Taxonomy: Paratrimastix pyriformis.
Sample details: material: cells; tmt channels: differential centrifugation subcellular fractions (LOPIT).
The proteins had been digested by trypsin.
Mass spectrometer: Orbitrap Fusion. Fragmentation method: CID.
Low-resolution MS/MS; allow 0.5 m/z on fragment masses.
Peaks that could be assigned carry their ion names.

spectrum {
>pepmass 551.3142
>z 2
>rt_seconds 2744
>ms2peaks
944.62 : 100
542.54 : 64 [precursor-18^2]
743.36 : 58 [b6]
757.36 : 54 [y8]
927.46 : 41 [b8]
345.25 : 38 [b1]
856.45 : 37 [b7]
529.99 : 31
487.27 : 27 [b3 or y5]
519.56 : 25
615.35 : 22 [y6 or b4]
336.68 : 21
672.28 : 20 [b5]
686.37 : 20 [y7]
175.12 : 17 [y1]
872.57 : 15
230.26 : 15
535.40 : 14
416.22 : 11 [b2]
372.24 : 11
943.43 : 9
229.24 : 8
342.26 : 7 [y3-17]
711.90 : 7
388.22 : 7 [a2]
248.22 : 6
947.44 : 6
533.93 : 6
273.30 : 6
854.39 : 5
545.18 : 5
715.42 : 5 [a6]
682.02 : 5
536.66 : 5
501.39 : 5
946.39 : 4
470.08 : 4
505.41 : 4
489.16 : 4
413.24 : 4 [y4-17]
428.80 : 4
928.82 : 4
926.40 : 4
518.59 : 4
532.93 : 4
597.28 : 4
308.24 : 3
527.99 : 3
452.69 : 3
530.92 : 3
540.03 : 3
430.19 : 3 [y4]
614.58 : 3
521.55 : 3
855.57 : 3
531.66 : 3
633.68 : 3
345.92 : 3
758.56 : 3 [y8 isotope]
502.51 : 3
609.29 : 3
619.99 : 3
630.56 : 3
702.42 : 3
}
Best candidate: (tmt)-DAAQGALAR
Conf.: 99%
PTMs: a TMT 6/10/11-plex tag on the N-terminus | Molecular formula: C43[13C]4H81N14[15N]O15 | Intensity explained: 53% | Protein match: Uncharacterized protein (PAPYR_341, A0ABQ8UZ97)